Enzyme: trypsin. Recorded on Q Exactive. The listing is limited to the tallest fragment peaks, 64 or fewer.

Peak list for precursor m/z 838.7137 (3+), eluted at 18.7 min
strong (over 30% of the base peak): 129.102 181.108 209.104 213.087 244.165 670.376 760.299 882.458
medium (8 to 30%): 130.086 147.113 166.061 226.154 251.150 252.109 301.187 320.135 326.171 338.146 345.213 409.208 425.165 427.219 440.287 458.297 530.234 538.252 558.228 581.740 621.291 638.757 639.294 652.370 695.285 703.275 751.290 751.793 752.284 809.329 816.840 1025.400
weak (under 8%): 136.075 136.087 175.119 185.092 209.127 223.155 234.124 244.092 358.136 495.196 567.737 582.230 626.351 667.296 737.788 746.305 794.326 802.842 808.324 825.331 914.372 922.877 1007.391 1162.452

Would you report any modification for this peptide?
No modification to report.

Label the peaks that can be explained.
147.11 → y_1+ +K
244.17 → y_2+ +P
345.21 → y_3+ +T
458.30 → y_4+ +L
670.38 → y_6+ +PD
882.46 → y_8+ +PD
209.10 → b_2+ +HA
338.15 → b_3+ +E
558.23 → b_5+ +GY
695.29 → b_6+ +H
809.33 → b_7+ +N
1025.40 → b_9+ +SE
1162.45 → b_10+ +H
581.74 → b_10++
638.76 → b_11++ +N
703.28 → b_12++ +E
760.30 → b_13++ +N
816.84 → b_14++ +I
922.88 → b_16++ +PD
129.10 → y_1-H2O+
130.09 → y_1-NH3+
226.15 → y_2-H2O+
440.29 → y_4-H2O+
652.37 → y_6-H2O+
320.14 → b_3-H2O+
1007.39 → b_9-H2O+
751.29 → b_13-H2O++
751.79 → b_13-NH3++
808.32 → b_14-NH3++
914.37 → b_16-NH3++
181.11 → a_2+
530.23 → a_5+
667.30 → a_6+
185.09 → internal PD-CO
213.09 → internal PD
244.09 → internal NE
252.11 → internal HN
326.17 → internal IPD
358.14 → internal NEN
425.17 → internal PDPD
427.22 → internal PDLT
495.20 → internal HNEN
538.25 → internal PDPDL
639.29 → internal PDPDLT
136.08 → Y immonium

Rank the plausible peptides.
1. HAEGYHNSEHNENIPDPDLTPK, very strong